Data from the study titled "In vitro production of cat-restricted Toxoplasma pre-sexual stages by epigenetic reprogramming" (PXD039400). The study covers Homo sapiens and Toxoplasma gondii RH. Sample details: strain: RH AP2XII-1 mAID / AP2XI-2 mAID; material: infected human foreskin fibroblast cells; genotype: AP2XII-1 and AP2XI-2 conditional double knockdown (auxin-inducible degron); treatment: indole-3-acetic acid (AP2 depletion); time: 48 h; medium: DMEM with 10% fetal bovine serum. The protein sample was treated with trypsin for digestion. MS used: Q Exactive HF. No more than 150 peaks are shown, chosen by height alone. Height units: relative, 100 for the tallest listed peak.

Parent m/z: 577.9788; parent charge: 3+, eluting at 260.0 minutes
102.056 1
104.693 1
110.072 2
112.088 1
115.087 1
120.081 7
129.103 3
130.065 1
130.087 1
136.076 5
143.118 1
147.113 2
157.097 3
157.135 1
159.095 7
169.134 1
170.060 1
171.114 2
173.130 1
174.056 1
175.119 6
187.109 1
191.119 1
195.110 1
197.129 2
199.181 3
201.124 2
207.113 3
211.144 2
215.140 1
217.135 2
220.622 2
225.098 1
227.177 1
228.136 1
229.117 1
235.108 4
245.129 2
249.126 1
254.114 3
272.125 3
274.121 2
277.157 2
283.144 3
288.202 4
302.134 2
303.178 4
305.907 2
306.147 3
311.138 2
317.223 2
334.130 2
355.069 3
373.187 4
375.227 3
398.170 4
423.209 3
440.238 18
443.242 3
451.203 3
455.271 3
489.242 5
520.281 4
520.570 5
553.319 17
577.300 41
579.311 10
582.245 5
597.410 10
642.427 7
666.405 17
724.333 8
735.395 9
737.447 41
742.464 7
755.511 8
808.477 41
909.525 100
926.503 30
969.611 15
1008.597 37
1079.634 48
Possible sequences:
#1 SPSFYAAVTAALIHGAR | 99%
Modified residues: none | Monoisotopic mass: 1730.9104 Da | Precursor error: +2.4 ppm | Bond coverage: 11 of 16 | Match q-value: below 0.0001 | Protein: Putative transmembrane protein (BN1205_096520, A0A125YMK8) | Organism: Toxoplasma gondii | Observed mass: 1730.915 Da | Order taken from the database: S1-S3, F4-A6, G15-A16
Peaks accounted for:
* 110.072 = H immonium
* 112.088 = R-NH3 immonium
* 120.081 = F immonium
* 136.076 = Y immonium
* 143.118 = int(AV-CO)
* 157.097 = a(2)
* 171.114 = int(AV)
* 173.130 = int(VT-CO)
* 175.119 = y(1)
* 199.181 = int(LI-CO)
* 201.124 = int(VT)
* 207.113 = int(SF-CO)
* 220.622 = y(4)^2
* 227.177 = int(LI)
* 235.108 = int(SF)
* 254.114 = b(3)-H2O
* 272.125 = b(3)
* 283.144 = int(FY-CO)
* 303.178 = y(3)
* 306.147 = int(YAA)
* 311.138 = int(FY)
* 398.170 = int(SFY)
* 423.209 = y(4)-NH3
* 440.238 = y(4)
* 455.271 = y(9)^2
* 553.319 = y(5)
* 666.405 = y(6)
* 724.333 = b(7)
* 737.447 = y(7)
* 808.477 = y(8)
* 909.525 = y(9)
* 1008.597 = y(10)
* 1079.634 = y(11)